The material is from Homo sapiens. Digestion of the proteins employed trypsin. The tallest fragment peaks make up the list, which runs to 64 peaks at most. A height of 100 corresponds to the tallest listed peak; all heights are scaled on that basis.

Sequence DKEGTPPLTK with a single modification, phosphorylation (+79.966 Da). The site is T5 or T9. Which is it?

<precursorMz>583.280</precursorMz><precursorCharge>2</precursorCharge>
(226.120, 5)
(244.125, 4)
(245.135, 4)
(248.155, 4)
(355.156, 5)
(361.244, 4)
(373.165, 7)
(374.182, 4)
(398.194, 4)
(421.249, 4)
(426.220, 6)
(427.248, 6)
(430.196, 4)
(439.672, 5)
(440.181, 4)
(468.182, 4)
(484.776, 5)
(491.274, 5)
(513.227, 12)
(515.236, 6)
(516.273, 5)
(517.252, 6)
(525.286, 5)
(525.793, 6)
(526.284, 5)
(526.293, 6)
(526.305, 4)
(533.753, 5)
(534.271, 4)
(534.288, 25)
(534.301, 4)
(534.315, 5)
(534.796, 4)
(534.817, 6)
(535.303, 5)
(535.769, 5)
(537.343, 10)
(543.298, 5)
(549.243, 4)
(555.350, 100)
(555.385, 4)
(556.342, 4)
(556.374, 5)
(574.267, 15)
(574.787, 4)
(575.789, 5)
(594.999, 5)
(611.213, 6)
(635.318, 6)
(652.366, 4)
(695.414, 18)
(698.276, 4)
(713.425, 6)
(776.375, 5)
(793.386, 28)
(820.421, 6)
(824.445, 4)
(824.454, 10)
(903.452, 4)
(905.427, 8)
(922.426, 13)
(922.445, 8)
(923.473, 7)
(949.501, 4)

The modification is placed on T5, which gives DKEGT[+79.9663]PPLTK. The assignment to T5 agrees with y3 at 361.244, y5 at 555.350 and b5 at 611.213, while the assignment to T9 does not.

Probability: 99%
Explained peaks:
b2-H2O 226.12
b2 244.13
b3-H2O 355.16
y3 361.24
b3 373.17
b4 430.20
b5-H3PO4 513.23
y9-NH3²⁺ 517.25
p-H3PO4²⁺ 534.29
y5-H2O 537.34
y5 555.35
p-H2O²⁺ 574.27
b5 611.21
y7-H3PO4 695.41
y7 793.39
b8-H3PO4 820.42
y8-H3PO4 824.45
y8 922.43